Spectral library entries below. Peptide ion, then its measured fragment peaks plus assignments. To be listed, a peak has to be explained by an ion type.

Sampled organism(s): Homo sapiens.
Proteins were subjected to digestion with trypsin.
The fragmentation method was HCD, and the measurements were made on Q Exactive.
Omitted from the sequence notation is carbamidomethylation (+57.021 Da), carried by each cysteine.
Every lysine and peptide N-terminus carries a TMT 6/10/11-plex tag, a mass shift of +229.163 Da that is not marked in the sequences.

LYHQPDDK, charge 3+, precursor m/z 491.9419
136.08	5	imm Y
185.09	2	PD-CO internal
213.09	3	PD internal
230.17	77	cleaved tag
266.12	2	HQ internal
301.13	2	YH internal
315.26	16	a1+
322.19	3	b3++
343.25	65	b1+
352.19	3	y4++
376.28	56	y1+
386.22	12	b4++
407.22	8	y5-H2O++
473.29	2	y2-H2O+
478.32	19	a2+
486.27	3	prec-NH3+++
506.32	100	b2+
541.26	3	b7-NH3++
588.32	3	y3-H2O+
606.33	31	y3+
615.38	26	a3+
643.38	48	b3+
703.38	53	y4+
814.42	3	y5-NH3+
P(correct): 0.99

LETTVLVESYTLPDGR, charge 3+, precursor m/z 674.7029
136.08	26	imm Y
158.09	6	y1-NH3+
175.12	10	y1+
185.09	3	PD-CO internal
185.16	8	VL-CO internal
199.07	5	ES-H2O internal
201.12	5	TV internal
213.09	6	PD internal
213.16	6	VL internal
215.11	5	y2-NH3+
217.08	3	ES internal
223.11	10	SY-CO internal
229.12	9	VE internal
230.17	18	cleaved tag
232.14	88	y2+
237.12	2	YT-CO internal
247.11	5	YT-H2O internal
251.10	3	SY internal
265.12	3	YT internal
270.11	3	PDG internal
315.26	3	a1+
330.14	4	y3-NH3+
334.14	8	SYT-H2O internal
343.25	10	b1+
347.17	3	y3+
352.15	5	SYT internal
427.19	21	y4-NH3+
444.22	40	y4+
472.30	13	b2+
540.28	3	y5-NH3+
545.35	2	a3+
555.33	5	b3-H2O+
557.30	16	y5+
573.34	15	b3+
640.35	2	y6-H2O+
656.38	34	b4-H2O+
658.35	29	y6+
745.47	12	a5+
755.45	20	b5-H2O+
773.46	100	b5+
821.41	16	y7+
858.55	3	a6+
886.54	67	b6+
890.44	3	y8-H2O+
908.45	25	y8+
985.61	9	b7+
1019.48	7	y9-H2O+
1037.49	17	y9+
1114.66	4	b8+
1118.55	2	y10-H2O+
1136.56	7	y10+
1183.67	5	b9-H2O+
P(correct): 0.99